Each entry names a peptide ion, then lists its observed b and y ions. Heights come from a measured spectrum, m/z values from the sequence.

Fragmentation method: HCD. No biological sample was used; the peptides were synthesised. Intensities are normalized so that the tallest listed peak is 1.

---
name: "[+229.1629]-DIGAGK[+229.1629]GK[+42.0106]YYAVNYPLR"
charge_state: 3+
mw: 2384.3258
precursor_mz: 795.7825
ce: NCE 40
moz: [175.119,345.197,385.256,458.281,515.303,529.324,548.319,586.340,614.377,643.361,662.362,695.908,761.430,777.440,812.959,832.468,919.514,995.531]
I: [0.570,1.000,0.240,0.160,0.210,0.070,0.100,0.130,0.270,0.090,0.060,0.200,0.080,0.180,0.040,0.100,0.060,0.070]
assignment: ["y1","b1","y3","b2","b3","b7(2+)","y4","b4","b8(2+)","b5","y5","b9(2+)","y6","b10(2+)","b11(2+)","y7","b13(2+)","y8"]

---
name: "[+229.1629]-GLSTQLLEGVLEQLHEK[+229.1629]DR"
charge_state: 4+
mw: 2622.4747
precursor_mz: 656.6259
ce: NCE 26
moz: [175.119,388.727,400.276,457.256,466.263,487.308,499.286,513.798,518.293,561.307,577.828,588.355,599.002,636.697,642.349,647.404,698.891,716.414,748.425,776.446,776.936,829.498,841.457,897.999,913.505,942.582,954.541,1026.589,1071.625,1128.646,1396.775]
I: [0.153,0.024,0.059,0.059,0.024,0.129,0.012,0.035,0.024,0.024,0.094,0.153,0.035,0.012,0.212,0.024,0.400,1.000,0.141,0.024,0.871,0.588,0.859,0.329,0.035,0.071,0.094,0.012,0.012,0.035,0.012]
assignment: ["y1","y4(2+)","b2","y5(2+)","y9(3+)","b3","y10(3+)","y6(2+)","y11(3+)","y12(3+)","y7(2+)","b4","y13(3+)","y14(3+)","y8(2+)","y3","y9(2+)","b5","y10(2+)","y4","y11(2+)","b6","y12(2+)","y13(2+)","y5","b7","y14(2+)","y6","b8","b9","y9"]

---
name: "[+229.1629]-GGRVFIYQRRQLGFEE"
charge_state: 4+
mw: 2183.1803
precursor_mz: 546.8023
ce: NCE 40
moz: [148.060,250.661,287.192,300.195,344.213,373.729,430.271,436.258,488.291,511.803,568.672,575.832,587.679,633.339,653.883,663.333,679.716,719.875,793.410,842.944,878.437]
I: [1.000,0.784,0.054,0.054,0.216,0.135,0.270,0.081,0.189,0.162,0.054,0.135,0.270,0.162,0.081,0.243,0.108,0.324,0.432,0.189,0.081]
assignment: ["y1","b3(2+)","b1","b4(2+)","b2","b5(2+)","b6(2+)","b9(3+)","b10(3+)","b7(2+)","b12(3+)","b8(2+)","b13(3+)","y15(3+)","b9(2+)","y10(2+)","b15(3+)","y11(2+)","y12(2+)","y13(2+)","y7"]

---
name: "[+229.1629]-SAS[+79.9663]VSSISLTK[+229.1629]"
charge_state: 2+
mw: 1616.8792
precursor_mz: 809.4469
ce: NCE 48
moz: [317.202,376.276,388.239,477.323,590.407,677.440,877.556]
I: [1.000,0.960,0.500,0.580,0.160,0.380,0.110]
assignment: ["b1","y1","b2","y2","y3","y4","y6"]

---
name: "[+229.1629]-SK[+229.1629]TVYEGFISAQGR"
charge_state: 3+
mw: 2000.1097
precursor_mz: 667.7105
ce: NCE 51
moz: [175.119,232.140,317.202,337.734,360.199,388.258,431.236,437.792,518.268,519.323,583.845,612.355,631.352,674.460,685.890,775.508,778.421,835.442,874.576,964.485,1037.640,1127.548,1166.682,1223.704,1226.616]
I: [1.000,0.330,0.443,0.247,0.186,0.660,0.268,0.691,0.371,0.464,0.474,0.474,0.186,0.155,0.031,0.165,0.041,0.258,0.093,0.072,0.052,0.072,0.031,0.062,0.031]
assignment: ["y1","y2","b1","b2(2+)","y3","b3(2+)","y4","b4(2+)","y5","b5(2+)","b6(2+)","b7(2+)","y6","b2","b8(2+)","b3","y7","y8","b4","y9","b5","y10","b6","b7","y11"]

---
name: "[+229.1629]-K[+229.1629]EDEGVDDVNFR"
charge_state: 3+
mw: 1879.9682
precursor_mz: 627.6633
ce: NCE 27
moz: [175.119,294.218,322.187,358.739,416.252,436.230,480.774,509.284,535.299,558.819,616.332,650.326,673.846,723.380,765.353,780.401,853.935,864.421,921.442,1050.485,1165.512]
I: [0.100,0.030,0.040,0.080,0.780,0.030,0.200,0.070,0.410,0.070,0.430,0.210,1.000,0.140,0.040,0.250,0.090,0.150,0.080,0.140,0.040]
assignment: ["y1","b1(2+)","y2","b2(2+)","b3(2+)","y3","b4(2+)","b5(2+)","y4","b6(2+)","b7(2+)","y5","b8(2+)","b9(2+)","y6","b10(2+)","b11(2+)","y7","y8","y9","y10"]

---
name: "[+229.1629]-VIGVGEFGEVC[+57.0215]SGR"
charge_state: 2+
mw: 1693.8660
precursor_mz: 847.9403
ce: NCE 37
moz: [175.119,232.140,319.172,329.239,442.323,479.203,499.344,578.271,598.413,655.434,707.314,764.336,784.477,911.404,931.545,988.567,1040.447,1097.468,1117.609,1196.536,1216.677,1253.558,1366.642,1376.708]
I: [0.200,0.070,0.100,1.000,0.340,0.090,0.400,0.250,0.200,0.100,0.020,0.080,0.220,0.180,0.060,0.070,0.030,0.200,0.140,0.060,0.030,0.280,0.300,0.010]
assignment: ["y1","y2","y3","b1","b2","y4","b3","y5","b4","b5","y6","y7","b6","y8","b7","b8","y9","y10","b9","y11","b10","y12","y13","b11"]

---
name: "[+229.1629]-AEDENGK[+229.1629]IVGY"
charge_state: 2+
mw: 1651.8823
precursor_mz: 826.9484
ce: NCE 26
moz: [301.207,430.250,545.277,601.825,658.367,674.319,707.901,736.411,788.362,808.513,845.384,865.534,979.577,1108.620,1202.642,1223.647,1352.690]
I: [0.060,0.070,0.290,0.250,0.540,0.070,1.000,0.350,0.050,0.020,0.020,0.060,0.070,0.230,0.010,0.060,0.060]
assignment: ["b1","b2","b3","b7(2+)","b8(2+)","b4","b9(2+)","b10(2+)","b5","y5","b6","y6","y7","y8","b7","y9","y10"]

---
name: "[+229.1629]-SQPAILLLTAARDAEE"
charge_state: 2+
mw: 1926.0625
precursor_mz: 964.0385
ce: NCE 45
moz: [148.060,277.103,317.202,445.261,542.314,613.351,619.268,690.305,726.435,761.342,839.519,862.390,952.603,975.474,1065.687,1088.558,1201.642,1314.726,1385.763,1482.816]
I: [0.020,0.010,1.000,0.740,0.090,0.530,0.060,0.050,0.480,0.070,0.330,0.060,0.100,0.060,0.020,0.040,0.060,0.010,0.020,0.060]
assignment: ["y1","y2","b1","b2","b3","b4","y5","y6","b5","y7","b6","y8","b7","y9","b8","y10","y11","y12","y13","y14"]